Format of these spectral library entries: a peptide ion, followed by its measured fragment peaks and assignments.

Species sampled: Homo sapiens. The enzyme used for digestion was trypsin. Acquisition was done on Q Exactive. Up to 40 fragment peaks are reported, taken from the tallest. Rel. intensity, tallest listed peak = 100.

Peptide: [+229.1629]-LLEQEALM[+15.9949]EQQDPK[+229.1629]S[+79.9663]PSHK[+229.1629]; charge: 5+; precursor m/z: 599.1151
  110.071:15 <imm. H>
  136.075:11
  167.081:11
  180.101:22
  230.170:99 <tag ion>
  240.097:20 <int EQ-H2O>
  241.081:16
  257.170:24 <y2++>
  258.108:11 <int EQ>
  307.184:12
  315.258:17 <a1>
  343.253:59 <b1>
  349.212:12 <y4++>
  376.275:73 <y1>
  383.723:14 <y5-H3PO4++>
  386.259:9
  407.587:41
  440.247:10 <y7+++>
  455.316:35 <int PK[+229.1629]>
  456.338:77 <b2>
  463.306:24
  472.296:15
  489.359:12
  513.333:30 <y2>
  524.338:19
  525.629:12
  557.385:13 <a3>
  585.379:100 <b3>
  602.407:19
  610.878:97 <y7-H3PO4++>
  619.883:17
  659.867:9 <y7++>
  685.442:10 <a4>
  697.417:23 <y4>
  713.438:58 <b4>
  766.439:19 <y5-H3PO4>
  814.485:11 <a5>
  842.479:41 <b5>
  913.516:26 <b6>
  1063.622:11
Match probability: 99%

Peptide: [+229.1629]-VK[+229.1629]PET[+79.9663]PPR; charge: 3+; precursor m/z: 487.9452
  112.086:9 <imm. R-NH3>
  158.092:8 <y1-NH3>
  175.118:65 <y1>
  188.159:11
  212.139:14
  230.170:100 <tag ion>
  255.144:20 <y2-NH3>
  272.171:13 <y2>
  301.243:26 <a1>
  309.191:8
  329.237:28 <b1>
  329.753:27
  343.751:55 <b2++>
  351.213:9 <y3-H2O>
  352.196:17 <y3-NH3>
  355.567:11
  369.223:69 <y3>
  442.801:28
  452.260:9 <y4-H3PO4>
  455.286:54 <p-H3PO4+++>
  456.798:37 <b4++>
  461.289:36
  484.320:14
  485.332:13
  493.323:11
  498.316:67 <b5-H3PO4++>
  507.323:13
  518.311:8 <y7-H3PO4++>
  528.368:11
  529.369:28
  603.361:33
  603.861:44
  612.368:9
  612.866:18
  667.395:10
  678.354:19 <y6-H3PO4>
  696.366:9
  838.499:18
  1047.592:9
  1049.591:19
Match probability: 99%

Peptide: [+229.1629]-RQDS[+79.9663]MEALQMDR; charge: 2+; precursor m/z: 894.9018
  112.087:16 <imm. R-NH3>
  116.070:10
  158.092:14 <y1-NH3>
  175.119:100 <y1>
  176.159:10
  230.170:35 <tag ion>
  273.119:9 <y2-NH3>
  344.249:35
  369.245:10
  386.271:28 <b1>
  404.160:8 <y3-NH3>
  421.186:8 <y3>
  479.733:10 <b6-H3PO4++>
  515.252:16 <b7-H3PO4++>
  531.357:8
  557.372:11
  612.329:24 <b3-NH3>
  629.356:40 <b3>
  635.822:12 <b9-H3PO4++>
  698.377:15 <b4-H3PO4>
  733.365:26 <y6>
  758.852:9 <b11-H3PO4++>
  815.895:9
  824.901:15
  836.906:11
  837.399:61
  845.912:83 <p-H3PO4++>
  854.917:45
  930.463:9
  958.460:11 <b6-H3PO4>
  993.448:14 <y8>
  1012.472:13
  1062.469:37 <y9-H3PO4>
  1080.480:13
  1114.585:9
  1142.587:9 <b8-H3PO4>
  1177.499:9 <y10-H3PO4>
  1305.557:8 <y11-H3PO4>
  1516.704:25 <b11-H3PO4>
  1534.713:14
Match probability: 99%